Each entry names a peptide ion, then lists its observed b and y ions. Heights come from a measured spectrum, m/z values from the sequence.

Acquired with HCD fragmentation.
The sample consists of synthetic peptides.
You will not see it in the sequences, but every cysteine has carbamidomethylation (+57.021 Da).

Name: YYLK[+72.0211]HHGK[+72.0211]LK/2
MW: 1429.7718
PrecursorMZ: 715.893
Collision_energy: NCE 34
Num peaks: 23
147.113 41 y(1)
260.197 33 y(2)
327.134 85 b(2)
396.230 8 y(6)^2
440.218 21 b(3)
460.313 12 y(3)
496.288 37 y(7)^2
517.334 70 y(4)
552.830 52 y(8)^2
586.298 42 b(8)^2
634.362 39 y(9)^2
640.334 8 b(4)
642.840 13 b(9)^2
654.393 83 y(5)
777.393 16 b(5)
791.452 100 y(6)
914.452 18 b(6)
971.473 11 b(7)
991.568 57 y(7)
1104.652 72 y(8)
1171.589 22 b(8)
1267.716 10 y(9)
1284.674 10 b(9)

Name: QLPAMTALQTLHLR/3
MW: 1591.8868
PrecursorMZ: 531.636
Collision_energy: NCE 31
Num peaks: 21
175.119 100 y(1)
242.150 32 b(2)
269.677 2 y(4)^2
288.203 10 y(2)
339.203 3 b(3)
425.262 5 y(3)
440.772 1 y(7)^2
476.290 10 y(8)^2
538.346 14 y(4)
541.280 2 b(5)
592.334 11 y(10)^2
627.853 11 y(11)^2
639.394 23 y(5)
642.328 1 b(6)
676.379 37 y(12)^2
767.452 28 y(6)
880.536 14 y(7)
951.573 14 y(8)
1052.621 16 y(9)
1183.662 3 y(10)
1254.699 3 y(11)

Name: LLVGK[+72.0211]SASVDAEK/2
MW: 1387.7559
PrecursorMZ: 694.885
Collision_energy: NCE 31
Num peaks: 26
147.113 17 y(1)
227.175 100 b(2)
276.155 7 y(2)
326.244 6 b(3)
347.193 13 y(3)
371.229 7 b(7)^2
383.265 3 b(4)
462.219 20 y(4)
503.756 8 y(9)^2
532.267 6 y(10)^2
561.288 7 y(5)
581.801 5 y(11)^2
583.381 1 b(5)
638.343 3 y(12)^2
648.320 16 y(6)
670.413 1 b(6)
719.357 20 y(7)
806.389 55 y(8)
828.483 1 b(8)
927.551 1 b(9)
1006.505 11 y(9)
1042.578 1 b(10)
1063.527 57 y(10)
1162.595 35 y(11)
1242.658 1 b(12)
1275.679 1 y(12)

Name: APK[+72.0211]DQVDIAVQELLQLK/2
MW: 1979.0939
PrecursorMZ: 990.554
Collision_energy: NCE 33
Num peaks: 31
147.113 16 y(1)
169.097 19 b(2)
260.197 26 y(2)
369.213 100 b(3)
388.255 27 y(3)
470.243 4 b(8)^2
484.240 41 b(4)
501.340 35 y(4)
505.761 12 b(9)^2
555.295 9 b(10)^2
612.299 26 b(5)
614.424 24 y(5)
683.846 15 b(12)^2
711.367 19 b(6)
743.466 17 y(6)
826.394 29 b(7)
871.525 25 y(7)
939.478 24 b(8)
955.036 16 y(16)^2
970.593 29 y(8)
1010.515 27 b(9)
1041.630 59 y(9)
1109.584 16 b(10)
1154.714 22 y(10)
1237.642 4 b(11)
1269.741 61 y(11)
1366.685 6 b(12)
1368.810 27 y(12)
1496.868 12 y(13)
1611.895 30 y(14)
1812.011 7 y(15)

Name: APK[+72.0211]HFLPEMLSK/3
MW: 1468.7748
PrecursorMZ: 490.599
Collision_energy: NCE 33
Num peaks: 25
147.113 15 y(1)
169.097 4 b(2)
234.145 25 y(2)
239.638 3 y(4)^2
253.640 7 b(4)^2
327.174 10 b(5)^2
347.229 17 y(3)
352.686 36 y(6)^2
369.213 8 b(3)
383.716 3 b(6)^2
432.242 2 b(7)^2
478.269 31 y(4)
496.764 1 b(8)^2
506.272 61 b(4)
551.292 3 y(9)^2
607.312 18 y(5)
651.350 3 y(10)^2
653.341 36 b(5)
699.876 4 y(11)^2
704.365 100 y(6)
766.425 15 b(6)
817.449 5 y(7)
964.517 5 y(8)
992.520 2 b(8)
1101.576 4 y(9)

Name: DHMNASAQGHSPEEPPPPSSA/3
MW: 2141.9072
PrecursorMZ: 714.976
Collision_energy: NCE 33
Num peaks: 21
177.087 14 y(2)
253.093 36 b(2)
361.172 19 y(4)
384.134 10 b(3)
428.174 2 b(8)^2
458.225 38 y(5)
498.177 4 b(4)
555.277 11 y(6)
568.731 6 b(11)^2
569.214 8 b(5)
652.330 19 y(7)
656.246 4 b(6)
681.778 15 b(13)^2
746.299 100 b(14)^2
794.826 24 b(15)^2
843.352 5 b(16)^2
855.341 5 b(8)
912.363 5 b(9)
1049.422 7 b(10)
1136.454 12 b(11)
1491.592 6 b(14)

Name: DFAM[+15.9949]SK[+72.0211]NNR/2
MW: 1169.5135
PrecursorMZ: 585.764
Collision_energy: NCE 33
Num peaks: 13
175.119 21 y(1)
263.103 56 b(2)
289.162 9 y(2)
334.140 30 b(3)
345.680 1 y(5)^2
403.205 23 y(3)
419.198 7 y(6)^2
454.716 6 y(7)^2
481.175 3 b(4)
603.321 26 y(4)
690.353 100 y(5)
837.388 38 y(6)
908.425 37 y(7)

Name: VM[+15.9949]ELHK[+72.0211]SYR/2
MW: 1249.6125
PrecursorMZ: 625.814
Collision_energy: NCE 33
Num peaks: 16
175.119 30 y(1)
247.111 24 b(2)
338.182 16 y(2)
376.154 31 b(3)
381.698 32 y(5)^2
425.214 37 y(3)
438.240 20 y(6)^2
489.238 4 b(4)
502.762 15 y(7)^2
576.279 44 y(8)^2
625.330 68 y(4)
762.389 100 y(5)
826.413 6 b(6)
875.473 46 y(6)
1004.516 87 y(7)
1151.551 4 y(8)

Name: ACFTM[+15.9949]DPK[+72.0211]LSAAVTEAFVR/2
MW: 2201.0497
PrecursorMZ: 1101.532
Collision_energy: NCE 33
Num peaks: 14
175.119 45 y(1)
274.187 8 y(2)
421.256 7 y(3)
492.293 16 y(4)
621.336 10 y(5)
722.383 23 y(6)
730.909 12 y(13)^2
821.452 15 y(7)
892.489 25 y(8)
963.526 22 y(9)
1050.558 70 y(10)
1163.642 36 y(11)
1460.811 100 y(13)
1575.838 18 y(14)

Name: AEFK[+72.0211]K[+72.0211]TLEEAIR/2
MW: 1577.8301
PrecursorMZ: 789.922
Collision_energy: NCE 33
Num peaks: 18
175.119 32 y(1)
201.087 21 b(2)
288.203 15 y(2)
348.155 5 b(3)
359.240 13 y(3)
488.283 16 y(4)
548.271 4 b(4)
616.348 7 y(9)^2
617.325 20 y(5)
689.882 2 y(10)^2
730.409 29 y(6)
748.388 2 b(5)
831.457 91 y(7)
849.435 2 b(6)
1031.573 100 y(8)
1231.689 27 y(9)
1291.642 2 b(10)
1378.758 16 y(10)